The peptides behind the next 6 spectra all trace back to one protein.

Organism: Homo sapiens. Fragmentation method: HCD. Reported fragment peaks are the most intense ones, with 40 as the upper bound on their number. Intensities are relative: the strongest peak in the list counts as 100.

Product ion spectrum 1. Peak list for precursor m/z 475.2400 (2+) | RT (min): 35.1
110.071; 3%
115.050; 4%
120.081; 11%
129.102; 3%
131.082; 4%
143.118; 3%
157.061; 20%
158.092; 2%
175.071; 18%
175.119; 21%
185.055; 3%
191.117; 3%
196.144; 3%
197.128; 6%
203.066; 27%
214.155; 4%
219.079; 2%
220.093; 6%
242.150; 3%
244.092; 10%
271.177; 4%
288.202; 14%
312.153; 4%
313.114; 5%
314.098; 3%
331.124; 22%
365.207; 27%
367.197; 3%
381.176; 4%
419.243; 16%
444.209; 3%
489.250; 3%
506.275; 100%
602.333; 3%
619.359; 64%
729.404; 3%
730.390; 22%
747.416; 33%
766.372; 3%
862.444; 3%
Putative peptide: SDQLSMLR (confidence 0.99)
Labelled peaks:
158.092: y1-NH3
175.071: a2
175.119: y1
185.055: b2-H2O
203.066: b2
214.155: int QL-CO
219.079: int SM
242.150: int QL
244.092: int DQ
271.177: y2-NH3
288.202: y2
313.114: b3-H2O
314.098: b3-NH3
331.124: b3
365.207: y6-H2O(2+)
419.243: y3
444.209: b4
489.250: y4-NH3
506.275: y4
602.333: y5-NH3
619.359: y5
729.404: y6-H2O
730.390: y6-NH3
747.416: y6
862.444: y7

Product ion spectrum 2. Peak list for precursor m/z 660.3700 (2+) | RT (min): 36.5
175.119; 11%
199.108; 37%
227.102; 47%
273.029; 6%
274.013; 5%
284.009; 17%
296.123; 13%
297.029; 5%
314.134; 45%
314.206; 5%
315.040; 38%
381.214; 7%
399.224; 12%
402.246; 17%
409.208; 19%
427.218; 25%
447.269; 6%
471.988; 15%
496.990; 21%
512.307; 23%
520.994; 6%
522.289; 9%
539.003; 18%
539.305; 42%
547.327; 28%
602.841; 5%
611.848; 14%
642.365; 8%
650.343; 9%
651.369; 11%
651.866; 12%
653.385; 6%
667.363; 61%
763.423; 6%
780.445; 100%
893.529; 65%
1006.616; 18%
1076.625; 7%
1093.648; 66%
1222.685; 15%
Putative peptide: PESLLLQHNLR (confidence 0.90)
Labelled peaks:
175.119: y1
199.108: a2
227.102: b2
296.123: b3-H2O
314.134: b3
314.206: int SLL
399.224: a4
402.246: y3
409.208: b4-H2O
427.218: b4
447.269: y7(2+)
522.289: b5-H2O
539.305: y4
547.327: y9(2+)
602.841: y10-H2O(2+)
611.848: y10(2+)
650.343: y5-NH3
651.369: p-H2O(2+)
651.866: p-NH3(2+)
653.385: b6
667.363: y5
780.445: y6
893.529: y7
1006.616: y8
1076.625: y9-NH3
1093.648: y9
1222.685: y10

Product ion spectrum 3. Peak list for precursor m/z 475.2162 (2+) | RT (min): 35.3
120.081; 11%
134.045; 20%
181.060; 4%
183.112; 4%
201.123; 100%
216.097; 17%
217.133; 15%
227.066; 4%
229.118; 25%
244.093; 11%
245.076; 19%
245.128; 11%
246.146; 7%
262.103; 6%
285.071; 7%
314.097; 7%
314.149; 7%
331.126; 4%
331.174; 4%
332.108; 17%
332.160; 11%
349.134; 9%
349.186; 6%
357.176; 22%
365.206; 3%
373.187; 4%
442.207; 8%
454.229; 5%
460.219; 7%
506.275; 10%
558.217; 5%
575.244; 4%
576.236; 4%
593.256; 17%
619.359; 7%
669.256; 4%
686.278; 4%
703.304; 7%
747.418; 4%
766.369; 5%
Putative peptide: DIQPFSQD (confidence 0.99)
Labelled peaks:
120.081: F immonium
134.045: y1
201.123: a2
216.097: int SQ
217.133: int PF-CO
229.118: b2
244.093: y2-H2O
245.076: y2-NH3
245.128: int PF
262.103: y2
314.149: int PFS-H2O
331.126: y3-H2O
332.108: y3-NH3
332.160: int PFS
349.134: y3
357.176: b3
373.187: int QPF
454.229: b4
460.219: int QPFS
575.244: y5-H2O
593.256: y5
703.304: y6-H2O

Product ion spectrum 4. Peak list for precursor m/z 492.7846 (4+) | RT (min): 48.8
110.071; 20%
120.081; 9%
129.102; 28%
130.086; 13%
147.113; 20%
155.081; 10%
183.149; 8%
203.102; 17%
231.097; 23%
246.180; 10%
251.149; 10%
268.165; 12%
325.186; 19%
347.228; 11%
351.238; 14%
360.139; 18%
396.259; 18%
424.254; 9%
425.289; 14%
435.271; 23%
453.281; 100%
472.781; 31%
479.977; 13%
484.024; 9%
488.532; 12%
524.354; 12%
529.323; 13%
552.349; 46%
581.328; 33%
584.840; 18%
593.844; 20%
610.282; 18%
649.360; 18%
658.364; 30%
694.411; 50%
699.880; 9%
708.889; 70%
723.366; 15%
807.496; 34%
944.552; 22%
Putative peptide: KGPLGVTEELHIISFTVK (confidence 0.99)
Labelled peaks:
110.071: H immonium
120.081: F immonium
129.102: y1-H2O
130.086: y1-NH3
147.113: y1
155.081: int GP
203.102: int TE-CO
231.097: int TE
246.180: y2
251.149: int LH
268.165: b6-NH3(2+)
325.186: int GPLG
347.228: y3
360.139: int TEE
396.259: b4
425.289: a5
435.271: b5-H2O
453.281: b5
472.781: y8(2+)
488.532: p-NH3(4+)
524.354: a6
529.323: y9(2+)
552.349: b6
581.328: y5
584.840: y10-H2O(2+)
593.844: y10(2+)
649.360: y11-H2O(2+)
658.364: y11(2+)
694.411: y6
699.880: y12-H2O(2+)
708.889: y12(2+)
807.496: y7
944.552: y8

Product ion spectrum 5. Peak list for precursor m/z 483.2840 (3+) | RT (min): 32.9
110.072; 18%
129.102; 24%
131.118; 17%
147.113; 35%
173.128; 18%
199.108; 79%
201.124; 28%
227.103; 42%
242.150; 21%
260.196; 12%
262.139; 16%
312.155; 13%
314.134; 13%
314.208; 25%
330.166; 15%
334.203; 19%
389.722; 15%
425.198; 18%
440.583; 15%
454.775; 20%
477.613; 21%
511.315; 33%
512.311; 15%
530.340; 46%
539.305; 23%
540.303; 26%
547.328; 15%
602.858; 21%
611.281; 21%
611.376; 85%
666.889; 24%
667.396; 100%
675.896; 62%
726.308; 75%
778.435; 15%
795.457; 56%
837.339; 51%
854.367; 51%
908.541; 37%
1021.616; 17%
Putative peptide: PESLLLQHNLRK (confidence 0.99)
Labelled peaks:
110.072: H immonium
129.102: y1-H2O
147.113: y1
173.128: int SL-CO
199.108: a2
201.124: int SL
227.103: b2
242.150: int LQ
312.155: int ESL-H2O
314.134: b3
314.208: int SLL
330.166: int ESL
334.203: y5(2+)
389.722: y6-NH3(2+)
454.775: y7(2+)
477.613: p-NH3(3+)
511.315: y8(2+)
530.340: y4
540.303: b5
602.858: y10-NH3(2+)
611.376: y10(2+)
666.889: y11-H2O(2+)
667.396: y5
675.896: y11(2+)
778.435: y6-NH3
795.457: y6
908.541: y7
1021.616: y8

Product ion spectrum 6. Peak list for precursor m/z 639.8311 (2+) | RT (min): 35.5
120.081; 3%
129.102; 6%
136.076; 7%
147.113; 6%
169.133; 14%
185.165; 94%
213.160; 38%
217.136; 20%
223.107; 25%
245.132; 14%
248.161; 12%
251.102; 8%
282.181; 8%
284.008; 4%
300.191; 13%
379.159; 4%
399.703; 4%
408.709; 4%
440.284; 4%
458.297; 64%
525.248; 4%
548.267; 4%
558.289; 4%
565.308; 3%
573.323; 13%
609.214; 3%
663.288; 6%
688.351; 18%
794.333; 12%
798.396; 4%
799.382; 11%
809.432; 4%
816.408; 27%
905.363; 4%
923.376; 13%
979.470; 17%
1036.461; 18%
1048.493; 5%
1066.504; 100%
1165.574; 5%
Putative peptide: LVSYQDDPLTK (confidence 0.99)
Labelled peaks:
129.102: y1-H2O
136.076: Y immonium
147.113: y1
185.165: a2
213.160: b2
223.107: int SY-CO
248.161: y2
251.102: int SY
282.181: b3-H2O
300.191: b3
379.159: int SYQ
399.703: y7-H2O(2+)
408.709: y7(2+)
440.284: y4-H2O
458.297: y4
573.323: y5
688.351: y6
798.396: y7-H2O
799.382: y7-NH3
816.408: y7
979.470: y8
1048.493: y9-H2O
1066.504: y9
1165.574: y10

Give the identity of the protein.
Signal transducer and activator of transcription 2 (STAT2, P52630).

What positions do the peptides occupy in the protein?
PESLLLQHNLR (78-88), PESLLLQHNLRK (78-89), DIQPFSQD (93-100), LVSYQDDPLTK (285-295), KGPLGVTEELHIISFTVK (419-436), SDQLSMLR (514-521).

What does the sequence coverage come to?
Coverage = 57/851 residues = 7%.